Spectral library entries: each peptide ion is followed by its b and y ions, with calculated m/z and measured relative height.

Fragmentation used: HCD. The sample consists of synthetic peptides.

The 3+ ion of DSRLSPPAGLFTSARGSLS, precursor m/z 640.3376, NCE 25
106.050 228 y1
219.134 157 y2
328.672 91 b6^2
363.187 36 y4
377.198 110 b7^2
389.706 84 y8^2
412.717 64 b8^2
441.227 399 b9^2
463.241 251 y9^2
472.251 31 b4
497.769 946 b10^2
519.289 112 y5
519.783 18 y10^2
548.293 35 y11^2
559.283 140 b5
571.304 459 b11^2
590.326 299 y6
621.828 307 b12^2
632.338 24 y13^2
656.336 120 b6
677.358 663 y7
680.865 74 y14^2
753.389 58 b7
778.405 999 y8
778.913 175 b15^2
807.423 56 b16^2
824.426 171 b8
850.939 487 b17^2
881.448 623 b9
907.481 486 b18^2
925.474 575 y9
994.532 578 b10
1095.579 50 y11
1141.600 56 b11

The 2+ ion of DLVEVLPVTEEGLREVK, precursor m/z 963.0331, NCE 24
147.113 44 y1
229.118 159 b2
246.181 61 y2
328.187 162 b3
375.224 20 y3
457.229 331 b4
531.325 25 y4
556.298 533 b5
628.846 117 y11^2
669.382 265 b6
685.388 109 y12^2
701.430 47 y6
734.922 94 y13^2
799.443 128 y14^2
830.473 48 y7
840.446 31 b15^2
848.978 110 y15^2
865.503 19 b8
889.980 9 b16^2
905.520 119 y16^2
959.516 39 y8
1060.563 55 y9
1159.632 21 y10
1224.636 14 b11
1256.684 999 y11
1369.769 227 y12
1468.837 50 y13
1597.880 63 y14
1679.885 23 b15
1778.953 22 b16

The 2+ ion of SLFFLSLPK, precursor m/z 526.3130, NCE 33
147.113 64 y1
201.123 659 b2
244.166 987 y2
348.192 266 b3
352.721 9 y6^2
357.250 148 y3
426.255 66 y7^2
444.282 316 y4
495.260 171 b4
557.366 604 y5
608.344 62 b5
704.434 764 y6
851.503 999 y7
964.587 11 y8

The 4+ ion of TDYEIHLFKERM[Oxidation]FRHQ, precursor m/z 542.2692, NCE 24
147.076 30 y1
217.082 234 b2
284.135 1 y2
380.145 10 b3
436.711 2 b7^2
445.724 5 y6^2
469.915 10 y10^3
509.188 8 b4
510.245 5 b8^2
510.246 5 y7^2
515.602 41 y11^3
553.296 100 y12^3
574.293 10 b9^2
574.293 10 y8^2
596.310 109 y13^3
647.827 28 y9^2
650.665 999 y14^3
674.000 9 b15^3
689.007 347 y15^3
704.369 31 y10^2
759.331 4 b6
772.899 24 y11^2
829.441 10 y12^2
893.962 4 y13^2

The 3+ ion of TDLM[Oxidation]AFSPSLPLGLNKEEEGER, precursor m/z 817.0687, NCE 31
175.119 96 y1
217.082 255 b2
304.162 16 y2
330.166 390 b3
361.183 81 y3
477.201 218 b4
490.226 85 y4
495.728 16 y8^2
548.238 145 b5
552.270 20 y9^2
580.781 83 y10^2
619.268 62 y5
637.323 34 y11^2
685.849 890 y12^2
695.307 59 b6
742.391 170 y13^2
748.311 86 y6
782.339 20 b7
785.907 69 y14^2
834.434 999 y15^2
876.406 68 y7
877.950 736 y16^2
951.484 418 y17^2
987.002 494 y18^2
990.449 121 y8
1060.520 137 y19^2
1103.533 60 y9
1160.554 197 y10
1273.638 68 y11
1370.691 718 y12
1483.775 27 y13
1570.807 34 y14
1667.860 50 y15
1754.892 22 y16

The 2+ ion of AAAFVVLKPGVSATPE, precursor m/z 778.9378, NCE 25
143.081 13 b2
148.060 9 y1
214.119 58 b3
245.113 999 y2
346.161 78 y3
361.187 84 b4
417.198 2 y4
460.255 148 b5
504.230 6 y5
527.326 5 b11^2
559.324 143 b6
570.842 8 b12^2
606.361 3 b13^2
656.885 13 b14^2
672.408 112 b7
757.373 141 y8
800.503 23 b8
885.468 80 y9
897.556 3 b9
998.552 67 y10
1053.646 24 b11
1097.620 84 y11
1140.678 10 b12
1196.688 40 y12
1211.715 27 b13
1312.762 228 b14
1343.757 5 y13

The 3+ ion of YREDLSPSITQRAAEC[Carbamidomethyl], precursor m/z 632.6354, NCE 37
179.048 999 y1
282.624 28 b4^2
308.091 71 y2
320.172 74 b2
379.128 20 y3
382.682 62 b6^2
418.190 14 y7^2
431.209 83 b7^2
449.214 43 b3
450.165 10 y4
474.725 31 b8^2
474.732 31 y8^2
564.241 721 b4
566.774 48 y10^2
581.791 24 b10^2
606.266 222 y5
677.325 323 b5
723.870 303 b12^2
734.325 361 y6
759.389 133 b13^2
764.357 744 b6
794.908 160 b14^2
835.373 984 y7
859.429 227 b15^2
861.410 13 b7
948.442 509 b8
948.457 509 y8
1035.489 243 y9
1061.526 63 b9
1132.542 102 y10
1162.574 20 b10
1290.632 7 b11

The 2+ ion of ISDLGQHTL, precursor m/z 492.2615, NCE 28
132.102 22 y1
201.123 494 b2
233.150 48 y2
316.150 434 b3
334.690 29 y6^2
370.208 339 y3
376.190 7 b7^2
392.203 7 y7^2
426.714 19 b8^2
429.234 25 b4
435.719 29 y8^2
486.256 8 b5
498.267 39 y4
555.289 491 y5
614.314 6 b6
668.373 311 y6
751.373 15 b7
783.400 605 y7
852.421 214 b8
870.432 999 y8

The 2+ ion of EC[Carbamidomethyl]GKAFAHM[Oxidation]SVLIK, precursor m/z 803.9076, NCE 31
147.113 907 y1
260.197 999 y2
290.081 534 b2
373.281 739 y3
472.349 205 y4
546.234 460 b5
617.771 419 b11^2
659.371 374 y12^2
674.313 645 b12^2
706.417 260 y6
730.855 371 b13^2
764.340 374 b7
843.476 489 y7
901.398 195 b8
914.513 396 y8
1061.581 388 y9
1132.618 836 y10
1317.735 210 y12

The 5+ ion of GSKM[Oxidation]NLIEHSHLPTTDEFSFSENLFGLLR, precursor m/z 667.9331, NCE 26
175.119 62 y1
273.156 8 b3
288.203 75 y2
303.192 92 y5^2
359.734 23 y6^2
401.287 73 y3
416.756 11 y7^2
455.231 6 b12^3
458.309 794 y4
481.277 6 y8^2
513.755 9 b9^2
521.265 32 b14^3
524.793 8 y9^2
554.947 8 b15^3
557.271 8 b10^2
593.289 95 b16^3
598.327 15 y10^2
605.377 999 y5
625.801 39 b11^2
636.304 280 b17^3
647.318 12 b6
682.343 160 b12^2
685.326 117 b18^3
714.337 189 b19^3
718.461 123 y6
760.402 11 b7
763.360 28 b20^3
781.393 54 b14^2
792.371 66 b21^3
831.917 22 b15^2
832.504 147 y7
835.385 54 b22^3
873.399 104 b23^3
889.431 52 b16^2
889.445 52 b8
911.094 23 b24^3
953.952 171 b17^2
961.547 42 y8
1027.486 65 b18^2
1048.579 35 y9
1071.002 82 b19^2
1144.536 38 b20^2
1188.052 14 b21^2
1252.574 25 b22^2
1309.595 18 b23^2
1363.679 12 b12

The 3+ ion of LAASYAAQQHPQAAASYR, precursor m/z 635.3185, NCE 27
175.119 67 y1
185.128 739 b2
256.166 211 b3
338.182 16 y2
343.198 88 b4
425.214 27 y3
432.222 74 y8^2
496.251 31 y4
500.752 78 y9^2
506.261 56 b5
521.259 87 b10^2
564.781 50 y10^2
567.289 31 y5
569.786 11 b11^2
628.810 150 y11^2
638.326 39 y6
664.329 680 y12^2
699.847 954 y13^2
781.379 561 y14^2
824.895 681 y15^2
860.414 999 y16^2
863.437 340 y8
865.418 31 b17^2
895.932 306 y17^2
1000.496 91 y9
1128.554 30 y10